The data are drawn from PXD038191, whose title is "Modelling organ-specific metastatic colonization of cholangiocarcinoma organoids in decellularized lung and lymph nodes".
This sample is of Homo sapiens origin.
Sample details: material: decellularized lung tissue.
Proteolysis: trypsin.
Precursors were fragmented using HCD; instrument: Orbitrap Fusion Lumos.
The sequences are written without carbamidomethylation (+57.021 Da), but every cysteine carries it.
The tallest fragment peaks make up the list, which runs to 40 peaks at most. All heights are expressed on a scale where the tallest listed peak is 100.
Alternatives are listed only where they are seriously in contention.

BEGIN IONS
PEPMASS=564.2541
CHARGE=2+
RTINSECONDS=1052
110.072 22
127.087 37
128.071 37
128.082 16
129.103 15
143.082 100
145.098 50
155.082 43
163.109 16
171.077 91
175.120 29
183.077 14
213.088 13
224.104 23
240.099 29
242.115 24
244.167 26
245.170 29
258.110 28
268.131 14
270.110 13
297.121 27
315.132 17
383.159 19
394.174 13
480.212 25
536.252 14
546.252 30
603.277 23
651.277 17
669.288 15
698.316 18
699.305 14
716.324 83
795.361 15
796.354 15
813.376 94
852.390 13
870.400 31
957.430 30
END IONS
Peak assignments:
y5	546.252
y6 +G	603.277
y7 +P[Oxidation]	716.324
y8 +P	813.376
y9 +G	870.400
y10 +S	957.430
b2 +GP[Oxidation]	171.077
b3 +S	258.110
b4 +G	315.132
y1-H2O	129.103
y7-H2O	698.316
y8-H2O	795.361
y8-NH3	796.354
y9-H2O	852.390
b3-H2O	240.099
b4-H2O	297.121
b5-H2O	394.174
a2	143.082
internal GP-CO	127.087
internal GP	155.082
internal SGP-H2O	224.104
internal SGP	242.115
internal GPP[Oxidation]	268.131
Possible identities: {"GP[Oxidation]SGPP[Oxidation]GP[Oxidation]DGNK": "75%"}